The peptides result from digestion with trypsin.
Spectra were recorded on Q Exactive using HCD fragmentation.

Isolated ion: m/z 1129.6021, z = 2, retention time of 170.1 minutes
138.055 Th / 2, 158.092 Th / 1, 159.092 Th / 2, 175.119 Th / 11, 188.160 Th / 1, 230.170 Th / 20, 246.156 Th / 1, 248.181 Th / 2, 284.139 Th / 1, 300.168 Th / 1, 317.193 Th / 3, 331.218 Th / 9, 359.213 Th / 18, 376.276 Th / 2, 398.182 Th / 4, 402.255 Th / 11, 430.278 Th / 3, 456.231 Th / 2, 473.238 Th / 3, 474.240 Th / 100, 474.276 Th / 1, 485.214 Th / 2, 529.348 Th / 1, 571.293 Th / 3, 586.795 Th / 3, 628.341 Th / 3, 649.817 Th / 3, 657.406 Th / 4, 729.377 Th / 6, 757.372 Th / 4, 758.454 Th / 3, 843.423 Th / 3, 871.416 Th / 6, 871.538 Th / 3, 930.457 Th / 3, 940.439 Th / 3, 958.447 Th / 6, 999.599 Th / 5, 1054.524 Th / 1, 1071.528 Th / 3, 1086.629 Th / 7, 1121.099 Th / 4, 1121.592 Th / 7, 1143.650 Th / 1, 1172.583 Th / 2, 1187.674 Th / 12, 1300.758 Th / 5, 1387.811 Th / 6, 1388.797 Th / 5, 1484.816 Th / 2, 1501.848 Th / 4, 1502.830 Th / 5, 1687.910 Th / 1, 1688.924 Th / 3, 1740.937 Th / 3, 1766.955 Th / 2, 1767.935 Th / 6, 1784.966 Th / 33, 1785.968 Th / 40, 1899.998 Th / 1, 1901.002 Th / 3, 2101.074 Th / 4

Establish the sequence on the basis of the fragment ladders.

The 2+ precursor ion, m/z 1129.6021, has neutral mass 2257.190 Da.

y ladder (C-terminus first), start = water + proton (19.018):
y1 175.119: +156.101 = R
y2 246.156: +71.037 = A
y3 317.193: +71.037 = A
y4 430.278: +113.085 = L/I
y5 529.348: +99.070 = V
y ion 657.406: +128.058 = a gap (could be Q, or A + G, in either order)
y ion 758.454: +101.048 = T
y ion 871.538: +113.084 = L/I
y ion 999.599: +128.061 = a gap (could be Q, or A + G, in either order)
y ion 1086.629: +87.030 = S
y ion 1187.674: +101.045 = T
y ion 1300.758: +113.084 = L/I
y ion 1501.848: +201.090 = a gap (could be N + S, in either order)
y ion 1687.910: +186.062 = W
y ion 1784.966: +97.056 = P
y ion 1899.998: +115.032 = D
How far from the last y ion to MH+? 358.20 = E with the terminal +229.16

b ions read from the N-terminal end; the starting point is a proton (1.007):
b1 359.213: +358.206 = E with the terminal +229.16
b2 474.240: +115.027 = D
b3 571.293: +97.053 = P
b4 757.372: +186.079 = W
b5 871.416: +114.044 = N
b6 958.447: +87.031 = S
b7 1071.528: +113.081 = L/I
b8 1172.583: +101.055 = T

Result: (+229.16)-EDPWNSLTS[128.061 Da]LT[128.058 Da]VLAAR, incomplete where a mass is shown. I and L are not distinguished.

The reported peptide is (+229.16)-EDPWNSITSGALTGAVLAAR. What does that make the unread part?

GA weighs 128.059, for the gap of 128.061.
GA weighs 128.059, for the gap of 128.058.
Its calculated mass is 2257.191 Da, and the precursor gives 2257.190.

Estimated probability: 99%
Annotated peaks: {"175.119": "y1", "246.156": "y2", "317.193": "y3", "430.278": "y4", "529.348": "y5", "657.406": "y7", "758.454": "y8", "871.538": "y9", "999.599": "y11", "1086.629": "y12", "1187.674": "y13", "1300.758": "y14", "1501.848": "y16", "1687.910": "y17", "1784.966": "y18", "1899.998": "y19", "359.213": "b1", "474.240": "b2", "571.293": "b3", "757.372": "b4", "871.416": "b5", "958.447": "b6", "1071.528": "b7", "1172.583": "b8", "158.092": "y1-17", "300.168": "y3-17", "1484.816": "y16-17", "1766.955": "y18-18", "1767.935": "y18-17", "456.231": "b2-18", "940.439": "b6-18", "331.218": "a1", "729.377": "a4", "843.423": "a5", "930.457": "a6", "1121.099": "prec-17(2+)", "284.139": "int. PW", "398.182": "int. PWN", "485.214": "int. PWNS", "159.092": "immonium W", "230.170": "intact tag", "1121.592": "prec-17(2+) iso1", "1785.968": "y18 iso1", "1901.002": "y19 iso1"}